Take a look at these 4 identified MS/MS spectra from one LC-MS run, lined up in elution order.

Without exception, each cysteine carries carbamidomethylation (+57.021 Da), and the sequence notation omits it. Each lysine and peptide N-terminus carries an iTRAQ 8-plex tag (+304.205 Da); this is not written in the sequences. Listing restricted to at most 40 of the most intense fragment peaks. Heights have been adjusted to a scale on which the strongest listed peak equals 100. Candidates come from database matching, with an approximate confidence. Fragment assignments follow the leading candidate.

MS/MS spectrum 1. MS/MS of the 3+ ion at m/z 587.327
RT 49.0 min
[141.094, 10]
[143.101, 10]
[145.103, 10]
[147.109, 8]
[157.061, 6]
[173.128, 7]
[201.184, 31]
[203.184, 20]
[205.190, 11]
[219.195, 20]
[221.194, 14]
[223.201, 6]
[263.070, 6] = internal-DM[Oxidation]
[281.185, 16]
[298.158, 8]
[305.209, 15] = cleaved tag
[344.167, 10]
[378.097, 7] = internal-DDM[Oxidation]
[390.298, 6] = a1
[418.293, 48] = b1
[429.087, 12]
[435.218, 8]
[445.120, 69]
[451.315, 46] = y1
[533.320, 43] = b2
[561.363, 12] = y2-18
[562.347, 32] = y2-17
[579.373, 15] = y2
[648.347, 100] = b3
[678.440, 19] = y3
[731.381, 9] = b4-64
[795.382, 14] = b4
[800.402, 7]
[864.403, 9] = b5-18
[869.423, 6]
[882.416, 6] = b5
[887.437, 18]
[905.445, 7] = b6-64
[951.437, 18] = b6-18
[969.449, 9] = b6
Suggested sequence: LDDM[Oxidation]SSIVQK
Estimated probability: 99%
Could also be: nothing close
Elemental formula: C61[13C]14H130N18[15N]2O25S | Explained intensity: 58% | Cleavages seen: 9 of 9

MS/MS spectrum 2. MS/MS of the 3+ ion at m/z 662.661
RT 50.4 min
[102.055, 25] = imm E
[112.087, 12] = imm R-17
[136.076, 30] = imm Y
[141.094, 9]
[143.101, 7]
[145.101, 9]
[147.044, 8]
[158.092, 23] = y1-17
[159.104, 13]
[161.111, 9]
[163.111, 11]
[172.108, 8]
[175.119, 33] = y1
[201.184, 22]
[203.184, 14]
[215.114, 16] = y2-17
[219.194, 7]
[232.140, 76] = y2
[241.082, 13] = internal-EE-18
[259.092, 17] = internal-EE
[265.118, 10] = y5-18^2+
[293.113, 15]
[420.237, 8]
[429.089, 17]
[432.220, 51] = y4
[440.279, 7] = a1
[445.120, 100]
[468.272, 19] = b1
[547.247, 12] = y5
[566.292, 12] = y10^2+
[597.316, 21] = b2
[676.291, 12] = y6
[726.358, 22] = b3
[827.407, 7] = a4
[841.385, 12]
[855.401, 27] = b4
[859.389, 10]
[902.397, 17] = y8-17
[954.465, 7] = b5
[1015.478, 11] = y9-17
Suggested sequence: YEEEVLSREDAEGR
Estimated probability: 99%
Could also be: nothing close
Elemental formula: C76[13C]7H132N23[15N]O32 | Explained intensity: 63% | Cleavages seen: 10 of 13

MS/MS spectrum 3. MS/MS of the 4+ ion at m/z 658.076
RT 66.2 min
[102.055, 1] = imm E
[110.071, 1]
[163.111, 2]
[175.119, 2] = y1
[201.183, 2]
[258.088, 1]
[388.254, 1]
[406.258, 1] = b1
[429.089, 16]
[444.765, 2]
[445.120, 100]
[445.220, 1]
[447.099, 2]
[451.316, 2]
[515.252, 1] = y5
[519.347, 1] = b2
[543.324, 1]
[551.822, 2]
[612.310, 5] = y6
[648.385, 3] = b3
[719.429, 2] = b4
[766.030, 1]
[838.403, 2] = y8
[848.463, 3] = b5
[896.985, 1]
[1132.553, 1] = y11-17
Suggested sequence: TLEAEFNNPCPLTPEPGEGPR
Estimated probability: 90%
Could also be: nothing close
Elemental formula: C107[13C]7H177N30[15N]O38S | Explained intensity: 14% | Cleavages seen: 9 of 20

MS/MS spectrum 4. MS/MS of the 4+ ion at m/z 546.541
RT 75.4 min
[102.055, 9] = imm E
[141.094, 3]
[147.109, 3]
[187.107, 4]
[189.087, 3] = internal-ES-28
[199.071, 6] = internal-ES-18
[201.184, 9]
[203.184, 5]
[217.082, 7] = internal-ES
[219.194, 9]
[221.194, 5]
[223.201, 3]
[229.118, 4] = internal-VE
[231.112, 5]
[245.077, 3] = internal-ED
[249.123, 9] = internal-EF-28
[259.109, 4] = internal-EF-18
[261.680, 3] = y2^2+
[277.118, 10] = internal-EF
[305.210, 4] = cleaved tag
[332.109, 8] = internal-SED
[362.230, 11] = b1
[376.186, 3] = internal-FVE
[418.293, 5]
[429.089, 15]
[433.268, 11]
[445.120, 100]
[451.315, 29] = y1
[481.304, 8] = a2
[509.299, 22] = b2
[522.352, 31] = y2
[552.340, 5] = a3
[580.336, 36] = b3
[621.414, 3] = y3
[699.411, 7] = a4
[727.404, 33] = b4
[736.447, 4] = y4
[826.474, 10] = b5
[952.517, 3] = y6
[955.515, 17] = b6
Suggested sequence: GFAFVEFESEDVAK
Estimated probability: 99%
Could also be: nothing close
Elemental formula: C87[13C]14H151N21[15N]2O30 | Explained intensity: 62% | Cleavages seen: 11 of 13

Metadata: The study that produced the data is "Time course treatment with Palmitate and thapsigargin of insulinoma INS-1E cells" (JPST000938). Material from Rattus rattus was analysed. Sample details: material: INS-1E insulinoma cells; strain: INS-1E. Enzyme used for proteolysis: trypsin. Spectra were recorded on LTQ Orbitrap Velos using HCD fragmentation.